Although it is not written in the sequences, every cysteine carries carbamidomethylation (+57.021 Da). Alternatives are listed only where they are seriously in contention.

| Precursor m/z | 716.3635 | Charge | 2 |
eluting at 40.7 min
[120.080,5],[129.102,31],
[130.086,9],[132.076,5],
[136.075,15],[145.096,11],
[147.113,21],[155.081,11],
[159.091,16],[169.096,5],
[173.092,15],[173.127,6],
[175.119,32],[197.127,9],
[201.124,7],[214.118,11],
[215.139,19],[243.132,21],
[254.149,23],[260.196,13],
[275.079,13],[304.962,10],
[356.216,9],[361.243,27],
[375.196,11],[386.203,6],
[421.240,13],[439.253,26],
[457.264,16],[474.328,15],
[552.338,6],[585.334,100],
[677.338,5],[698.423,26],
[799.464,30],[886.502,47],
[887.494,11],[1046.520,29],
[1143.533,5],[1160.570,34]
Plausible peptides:
#1 ATVNCSTIPIAER | 0.99
Calculated monoisotopic mass: 1430.7188 Da | Mass error: -4.4 ppm | Neutral mass: 1430.712 Da | Order not fixed by the main ion series: A1-T2, P9-I10, A11-E12
Annotated peaks:
- y5+, 585.334
- y8+, 886.502
- y10+, 1160.570
- y1+, 175.119
- y7+, 799.464
- y9+, 1046.520
- y6+, 698.423
- b3-H2O+, 254.149
- int(TI), 215.139
- b2+, 173.092
- int(NC), 275.079
- b2-H2O+, 155.081
- a2+, 145.096
- y3+, 375.196
- int(VN), 214.118
- int(TI-H2O), 197.127
- int(TV), 201.124
- b4+, 386.203
- int(TV-CO), 173.127
- y10-NH3+, 1143.533

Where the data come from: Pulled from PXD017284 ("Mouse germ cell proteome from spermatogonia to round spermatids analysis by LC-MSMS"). The sample analysed here came from Mus musculus. Conditions of this sample: material: male germ cells; fraction: fraction 2. Enzyme: trypsin. Fragment spectra were generated by HCD and measured on Q Exactive HF.